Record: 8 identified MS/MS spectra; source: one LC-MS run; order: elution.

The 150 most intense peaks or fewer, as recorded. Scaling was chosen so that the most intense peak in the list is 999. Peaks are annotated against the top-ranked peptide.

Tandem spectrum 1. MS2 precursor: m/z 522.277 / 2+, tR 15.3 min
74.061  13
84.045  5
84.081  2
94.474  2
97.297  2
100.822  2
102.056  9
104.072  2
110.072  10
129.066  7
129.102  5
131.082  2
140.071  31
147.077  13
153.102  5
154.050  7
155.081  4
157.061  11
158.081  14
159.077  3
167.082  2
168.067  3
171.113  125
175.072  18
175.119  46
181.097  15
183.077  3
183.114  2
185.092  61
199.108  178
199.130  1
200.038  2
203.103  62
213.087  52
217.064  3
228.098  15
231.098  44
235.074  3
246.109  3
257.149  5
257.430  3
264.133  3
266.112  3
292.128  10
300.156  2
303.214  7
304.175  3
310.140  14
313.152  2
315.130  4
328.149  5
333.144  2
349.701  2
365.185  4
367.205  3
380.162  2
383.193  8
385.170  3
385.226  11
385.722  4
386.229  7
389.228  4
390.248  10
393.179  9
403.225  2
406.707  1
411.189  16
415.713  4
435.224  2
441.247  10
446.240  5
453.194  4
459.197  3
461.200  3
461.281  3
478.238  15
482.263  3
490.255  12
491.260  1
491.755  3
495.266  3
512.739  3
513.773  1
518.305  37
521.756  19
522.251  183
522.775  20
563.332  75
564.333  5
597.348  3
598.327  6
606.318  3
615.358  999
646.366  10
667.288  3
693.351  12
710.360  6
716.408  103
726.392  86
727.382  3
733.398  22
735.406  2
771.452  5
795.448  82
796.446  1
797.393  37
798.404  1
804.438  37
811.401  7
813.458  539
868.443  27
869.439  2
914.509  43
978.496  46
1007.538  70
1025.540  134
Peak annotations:
T immonium: 74.06
E-H2O immonium: 84.05
K-NH3 immonium: 84.08
a1: 102.06
int GA: 129.07
int AS-CO: 131.08
int PG: 155.08
int AS: 159.08
int TP-CO: 171.11
y1: 175.12
int TP-H2O: 181.10
int TP: 199.11
a2: 203.10
b2-H2O: 213.09
b2: 231.10
a3: 300.16
y2: 303.21
b3-H2O: 310.14
int PGAS: 313.15
b3: 328.15
y7-H2O++: 349.70
y3: 390.25
b4-H2O: 411.19
b9++: 435.22
int PGASK: 441.25
y4: 461.28
y5: 518.31
y6-H2O: 597.35
y6-NH3: 598.33
y6: 615.36
y7: 716.41
y8-H2O: 795.45
y8-H2O iso1: 796.45
y8: 813.46
y9: 914.51
Putative IDs:
* ETPTPGASKR 0.99
Theoretical neutral mass: 1042.5407 Da

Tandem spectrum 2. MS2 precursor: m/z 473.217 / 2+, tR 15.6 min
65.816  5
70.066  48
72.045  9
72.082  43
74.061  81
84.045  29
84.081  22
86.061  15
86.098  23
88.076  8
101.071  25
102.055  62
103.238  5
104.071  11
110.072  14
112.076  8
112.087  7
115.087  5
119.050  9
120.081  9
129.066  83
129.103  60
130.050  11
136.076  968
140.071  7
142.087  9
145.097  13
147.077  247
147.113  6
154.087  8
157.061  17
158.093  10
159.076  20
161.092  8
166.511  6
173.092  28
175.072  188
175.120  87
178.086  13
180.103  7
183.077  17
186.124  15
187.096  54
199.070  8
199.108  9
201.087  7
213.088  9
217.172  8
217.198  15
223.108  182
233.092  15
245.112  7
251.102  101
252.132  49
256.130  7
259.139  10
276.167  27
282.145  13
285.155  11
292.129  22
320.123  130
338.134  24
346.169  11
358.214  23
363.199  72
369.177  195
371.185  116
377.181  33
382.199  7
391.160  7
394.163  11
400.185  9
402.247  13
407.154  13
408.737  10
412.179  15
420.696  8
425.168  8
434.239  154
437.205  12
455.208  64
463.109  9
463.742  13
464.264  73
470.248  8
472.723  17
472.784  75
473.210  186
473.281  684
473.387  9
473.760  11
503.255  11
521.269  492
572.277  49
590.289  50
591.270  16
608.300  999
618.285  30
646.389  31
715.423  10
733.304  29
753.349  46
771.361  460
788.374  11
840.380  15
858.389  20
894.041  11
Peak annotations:
T immonium: 74.06
R-NH3 immonium: 112.09
Y immonium: 136.08
a2: 147.08
b2-H2O: 157.06
y1-NH3: 158.09
int SA: 159.08
b2: 175.07
y1: 175.12
int SY-CO: 223.11
int SY-H2O: 233.09
int SY: 251.10
y5-H2O++: 252.13
y2-NH3: 259.14
y2: 276.17
b3-H2O: 320.12
b3: 338.13
y3-NH3: 346.17
y3: 363.20
y7-H2O++: 377.18
b4-H2O: 407.15
y8-H2O++: 420.70
b4: 425.17
y4: 434.24
y5-H2O: 503.26
y5: 521.27
y6-H2O: 590.29
y6-NH3: 591.27
y6: 608.30
y7-H2O: 753.35
y7: 771.36
y8-H2O: 840.38
y8: 858.39
Putative IDs:
* SSYSSASTR 0.99
Theoretical neutral mass: 944.4199 Da

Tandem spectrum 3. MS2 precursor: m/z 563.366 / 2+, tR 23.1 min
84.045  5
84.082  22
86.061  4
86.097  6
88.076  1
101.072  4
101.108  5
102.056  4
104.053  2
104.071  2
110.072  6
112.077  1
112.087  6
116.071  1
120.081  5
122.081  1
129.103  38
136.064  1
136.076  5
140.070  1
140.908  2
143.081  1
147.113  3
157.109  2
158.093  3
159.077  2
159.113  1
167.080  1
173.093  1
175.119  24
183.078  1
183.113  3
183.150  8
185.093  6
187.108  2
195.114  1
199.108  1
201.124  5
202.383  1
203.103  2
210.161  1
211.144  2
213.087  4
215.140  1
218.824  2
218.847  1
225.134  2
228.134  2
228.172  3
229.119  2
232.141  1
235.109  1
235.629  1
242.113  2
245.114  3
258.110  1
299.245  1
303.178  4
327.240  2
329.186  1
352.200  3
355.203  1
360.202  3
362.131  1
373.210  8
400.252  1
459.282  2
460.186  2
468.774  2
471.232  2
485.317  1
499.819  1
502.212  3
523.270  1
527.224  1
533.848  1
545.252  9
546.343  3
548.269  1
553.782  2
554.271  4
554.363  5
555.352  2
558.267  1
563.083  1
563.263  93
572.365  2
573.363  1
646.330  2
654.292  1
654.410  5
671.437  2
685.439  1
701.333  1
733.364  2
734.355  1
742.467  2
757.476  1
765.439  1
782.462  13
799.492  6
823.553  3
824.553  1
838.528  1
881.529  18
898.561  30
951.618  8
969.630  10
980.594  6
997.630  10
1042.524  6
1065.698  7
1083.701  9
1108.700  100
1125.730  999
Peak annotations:
Q-NH3 immonium: 84.05
K-NH3 immonium: 84.08
L/I immonium: 86.10
Q immonium: 101.07
a1: 101.11
R-NH3 immonium: 112.09
y1-H2O: 157.11
y1-NH3: 158.09
y1: 175.12
b2-H2O: 210.16
b2-NH3: 211.14
b2: 228.17
a3: 299.25
y2: 303.18
b3: 327.24
y6++: 400.25
y3: 459.28
b5: 554.36
y4: 572.37
y4 iso1: 573.36
y5-NH3: 654.41
y5: 671.44
y6-NH3: 782.46
y6: 799.49
b7: 823.55
b7 iso1: 824.55
y7-NH3: 881.53
y7: 898.56
b8: 951.62
y8-NH3: 980.59
y8: 997.63
Putative IDs:
* KVVQVIRQR 0.90
Theoretical neutral mass: 1124.7142 Da

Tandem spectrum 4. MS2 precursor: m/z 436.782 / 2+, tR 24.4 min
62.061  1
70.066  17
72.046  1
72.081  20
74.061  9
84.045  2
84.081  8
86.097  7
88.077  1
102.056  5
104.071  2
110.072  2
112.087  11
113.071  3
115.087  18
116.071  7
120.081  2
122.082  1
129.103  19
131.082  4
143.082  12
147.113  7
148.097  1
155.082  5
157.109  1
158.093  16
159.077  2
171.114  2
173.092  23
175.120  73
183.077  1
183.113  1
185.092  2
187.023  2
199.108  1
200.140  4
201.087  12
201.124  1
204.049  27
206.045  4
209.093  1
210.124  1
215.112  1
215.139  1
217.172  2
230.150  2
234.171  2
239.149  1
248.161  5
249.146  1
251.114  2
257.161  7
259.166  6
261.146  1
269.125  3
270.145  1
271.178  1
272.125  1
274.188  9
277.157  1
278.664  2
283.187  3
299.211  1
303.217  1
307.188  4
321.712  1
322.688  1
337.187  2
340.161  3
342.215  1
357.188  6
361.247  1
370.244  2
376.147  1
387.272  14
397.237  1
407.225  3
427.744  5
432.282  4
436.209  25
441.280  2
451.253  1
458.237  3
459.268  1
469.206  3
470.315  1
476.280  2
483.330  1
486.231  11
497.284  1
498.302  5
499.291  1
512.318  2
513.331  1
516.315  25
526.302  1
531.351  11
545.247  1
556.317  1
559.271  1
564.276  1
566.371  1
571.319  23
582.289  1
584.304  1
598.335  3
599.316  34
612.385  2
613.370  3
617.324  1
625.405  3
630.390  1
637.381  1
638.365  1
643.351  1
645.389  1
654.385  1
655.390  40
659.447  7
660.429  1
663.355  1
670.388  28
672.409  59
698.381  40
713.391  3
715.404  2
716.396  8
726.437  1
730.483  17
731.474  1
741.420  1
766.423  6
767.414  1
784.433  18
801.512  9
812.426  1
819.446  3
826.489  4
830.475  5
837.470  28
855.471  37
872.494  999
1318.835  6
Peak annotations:
V immonium: 72.08
T immonium: 74.06
K-NH3 immonium: 84.08
L/I immonium: 86.10
a2: 115.09
y1-H2O: 129.10
b2: 143.08
y1: 147.11
y2-H2O: 230.15
y2: 248.16
y6-NH3++: 321.71
b4: 342.22
y3: 361.25
y4: 432.28
b5: 441.28
b6: 512.32
y5-H2O: 513.33
y5: 531.35
b7: 625.41
y6: 659.45
b8: 726.44
y7: 730.48
y8: 801.51
Putative IDs:
* AAAKVALTK 0.90
Theoretical neutral mass: 871.5491 Da

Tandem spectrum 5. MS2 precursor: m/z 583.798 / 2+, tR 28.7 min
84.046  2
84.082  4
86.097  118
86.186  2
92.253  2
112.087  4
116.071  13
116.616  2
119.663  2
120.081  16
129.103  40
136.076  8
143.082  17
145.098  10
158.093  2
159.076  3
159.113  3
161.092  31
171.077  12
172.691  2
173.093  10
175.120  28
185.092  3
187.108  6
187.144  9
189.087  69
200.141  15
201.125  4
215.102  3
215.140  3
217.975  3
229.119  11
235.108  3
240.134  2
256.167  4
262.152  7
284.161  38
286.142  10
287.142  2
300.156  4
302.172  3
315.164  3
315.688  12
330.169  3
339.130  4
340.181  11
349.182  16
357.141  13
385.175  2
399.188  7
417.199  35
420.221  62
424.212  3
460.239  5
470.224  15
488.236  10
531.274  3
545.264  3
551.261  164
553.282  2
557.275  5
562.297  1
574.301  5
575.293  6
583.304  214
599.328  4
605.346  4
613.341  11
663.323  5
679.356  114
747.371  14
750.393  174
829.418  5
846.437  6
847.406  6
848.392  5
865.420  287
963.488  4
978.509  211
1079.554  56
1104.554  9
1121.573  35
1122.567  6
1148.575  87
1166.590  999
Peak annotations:
K-NH3 immonium: 84.08
L/I immonium: 86.10
R-NH3 immonium: 112.09
y1-NH3: 158.09
int AS: 159.08
a2: 161.09
b2-H2O: 171.08
y1: 175.12
int TI-CO: 187.14
b2: 189.09
int AK: 200.14
int ID-CO: 201.13
int TI: 215.14
int ID: 229.12
y2: 262.15
b3-H2O: 284.16
b6-NH3++: 300.16
b3: 302.17
int DAK: 315.16
int TID: 330.17
y6++: 340.18
y3: 349.18
b4-H2O: 399.19
b4: 417.20
y4: 420.22
y8-H2O++: 424.21
a5: 460.24
b5-H2O: 470.22
b5: 488.24
y10-H2O++: 531.27
y5: 551.26
y6: 679.36
b7: 747.37
y7: 750.39
y8-H2O: 847.41
y8-NH3: 848.39
y8: 865.42
y9: 978.51
y10: 1079.55
parent: 1166.59
Putative IDs:
* STIDAKMASSR 0.99
Theoretical neutral mass: 1165.5761 Da

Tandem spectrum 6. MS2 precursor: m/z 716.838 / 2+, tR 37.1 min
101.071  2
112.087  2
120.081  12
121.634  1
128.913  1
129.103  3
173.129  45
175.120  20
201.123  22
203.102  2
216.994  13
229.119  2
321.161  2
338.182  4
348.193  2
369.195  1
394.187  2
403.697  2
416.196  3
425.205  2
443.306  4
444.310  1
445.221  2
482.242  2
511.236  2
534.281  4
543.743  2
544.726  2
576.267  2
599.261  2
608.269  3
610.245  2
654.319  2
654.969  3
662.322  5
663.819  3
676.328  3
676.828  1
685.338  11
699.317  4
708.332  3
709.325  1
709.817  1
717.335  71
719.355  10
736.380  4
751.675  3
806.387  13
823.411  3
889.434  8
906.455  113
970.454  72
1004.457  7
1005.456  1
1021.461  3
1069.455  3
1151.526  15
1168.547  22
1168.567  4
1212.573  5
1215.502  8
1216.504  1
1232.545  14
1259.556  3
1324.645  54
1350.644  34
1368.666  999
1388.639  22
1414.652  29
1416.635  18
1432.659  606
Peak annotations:
Q immonium: 101.07
R-NH3 immonium: 112.09
F immonium: 120.08
a2: 173.13
y1: 175.12
b2: 201.12
y2-NH3: 321.16
y2: 338.18
b3: 348.19
y7-NH3++: 403.70
y4-NH3: 534.28
y10-NH3++: 608.27
b5: 610.25
parent-NH3++: 708.33
y6-NH3: 719.36
y6: 736.38
y7-NH3: 806.39
y7: 823.41
y8-CH4SO: 906.46
y8: 970.45
y10-CH4SO: 1168.55
y10-NH3: 1215.50
y10-NH3 iso1: 1216.50
y10: 1232.55
parent: 1432.66
Putative IDs:
* TVFDM[Oxidation]SGQGRYR 0.90
Theoretical neutral mass: 1431.6565 Da

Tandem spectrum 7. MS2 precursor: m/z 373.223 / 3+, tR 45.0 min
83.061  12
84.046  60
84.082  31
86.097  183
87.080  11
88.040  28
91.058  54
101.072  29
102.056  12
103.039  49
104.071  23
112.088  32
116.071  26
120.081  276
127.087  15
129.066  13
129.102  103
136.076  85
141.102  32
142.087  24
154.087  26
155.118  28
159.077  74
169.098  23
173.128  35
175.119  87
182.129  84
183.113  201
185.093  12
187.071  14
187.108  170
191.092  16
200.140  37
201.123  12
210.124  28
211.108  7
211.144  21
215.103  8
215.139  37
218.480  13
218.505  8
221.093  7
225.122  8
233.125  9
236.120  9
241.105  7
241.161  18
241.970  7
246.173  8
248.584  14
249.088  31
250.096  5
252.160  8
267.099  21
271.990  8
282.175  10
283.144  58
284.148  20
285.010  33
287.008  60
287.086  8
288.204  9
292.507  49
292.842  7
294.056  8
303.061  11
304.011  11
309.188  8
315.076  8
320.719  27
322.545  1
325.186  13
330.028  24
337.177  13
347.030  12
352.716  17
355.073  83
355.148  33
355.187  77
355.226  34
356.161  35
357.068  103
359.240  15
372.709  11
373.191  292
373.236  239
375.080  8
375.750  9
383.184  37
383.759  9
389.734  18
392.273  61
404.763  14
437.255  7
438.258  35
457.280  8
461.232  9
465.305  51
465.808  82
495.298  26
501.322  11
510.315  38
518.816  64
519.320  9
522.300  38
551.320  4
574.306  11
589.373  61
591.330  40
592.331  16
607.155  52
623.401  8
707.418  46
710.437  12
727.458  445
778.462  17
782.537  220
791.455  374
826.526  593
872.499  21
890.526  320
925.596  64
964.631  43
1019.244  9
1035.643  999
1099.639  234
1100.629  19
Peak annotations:
Q-NH3 immonium: 84.05
L/I immonium: 86.10
a1: 101.07
R-NH3 immonium: 112.09
y1: 175.12
a2: 200.14
b2-H2O: 210.12
b2-NH3: 211.11
b3-H2O: 309.19
y5-CH4SO++: 320.72
y5++: 352.72
y7-NH3++: 437.26
y3-NH3: 461.23
y8++: 495.30
y4-NH3: 574.31
y4: 591.33
y4 iso1: 592.33
y6-CH4SO: 727.46
y6: 791.46
y7-CH4SO: 826.53
y7-H2O: 872.50
y7: 890.53
y8-CH4SO: 925.60
Putative IDs:
* QVVSLIRM[Oxidation]R 0.99
Theoretical neutral mass: 1116.6437 Da

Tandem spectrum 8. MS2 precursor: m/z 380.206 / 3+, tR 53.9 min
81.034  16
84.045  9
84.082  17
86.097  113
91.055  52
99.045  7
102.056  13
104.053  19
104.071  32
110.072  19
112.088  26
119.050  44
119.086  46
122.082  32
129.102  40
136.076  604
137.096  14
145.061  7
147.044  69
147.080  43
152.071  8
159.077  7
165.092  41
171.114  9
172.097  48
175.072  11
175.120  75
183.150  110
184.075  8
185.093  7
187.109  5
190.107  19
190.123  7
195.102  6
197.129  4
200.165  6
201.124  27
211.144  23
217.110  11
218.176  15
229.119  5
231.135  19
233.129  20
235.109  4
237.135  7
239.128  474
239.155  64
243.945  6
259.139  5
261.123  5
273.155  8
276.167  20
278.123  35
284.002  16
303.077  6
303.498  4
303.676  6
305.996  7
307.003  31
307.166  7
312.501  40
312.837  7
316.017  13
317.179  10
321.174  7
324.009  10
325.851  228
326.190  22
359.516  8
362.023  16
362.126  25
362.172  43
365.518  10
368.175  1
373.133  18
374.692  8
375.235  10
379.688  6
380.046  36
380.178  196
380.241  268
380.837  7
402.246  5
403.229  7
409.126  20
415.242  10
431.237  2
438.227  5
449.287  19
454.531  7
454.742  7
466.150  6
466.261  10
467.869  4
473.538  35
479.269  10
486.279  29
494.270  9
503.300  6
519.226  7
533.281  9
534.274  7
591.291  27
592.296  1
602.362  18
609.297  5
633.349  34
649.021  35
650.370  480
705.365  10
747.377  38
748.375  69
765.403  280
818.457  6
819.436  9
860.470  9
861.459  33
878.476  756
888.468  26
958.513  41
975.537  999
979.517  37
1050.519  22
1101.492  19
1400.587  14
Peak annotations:
L/I immonium: 86.10
R-NH3 immonium: 112.09
Y immonium: 136.08
y1: 175.12
int PL-CO: 183.15
int LD-CO: 201.12
int PL: 211.14
int LD: 229.12
a2: 233.13
y2-NH3: 259.14
b2: 261.12
y2: 276.17
y5-NH3++: 317.18
y8+++: 325.85
y6-NH3++: 374.69
y3-NH3: 415.24
y7-NH3++: 431.24
y8-H2O++: 479.27
y4-NH3: 486.28
y4: 503.30
y5-NH3: 633.35
y5: 650.37
y6-NH3: 748.38
y6: 765.40
y7-H2O: 860.47
y7-NH3: 861.46
y7: 878.48
y8-NH3: 958.51
y8: 975.54
Putative IDs:
* YPLDFARTR 0.99
Theoretical neutral mass: 1137.5931 Da

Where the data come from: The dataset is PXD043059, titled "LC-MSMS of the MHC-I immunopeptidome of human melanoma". The sample under study is from Homo sapiens. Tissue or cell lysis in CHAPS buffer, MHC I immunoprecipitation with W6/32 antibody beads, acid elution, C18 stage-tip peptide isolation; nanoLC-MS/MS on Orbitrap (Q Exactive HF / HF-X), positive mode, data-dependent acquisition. Conditions of this sample: extract: MHC class I immunoprecipitated peptides. No protease step here; the peptides were measured undigested.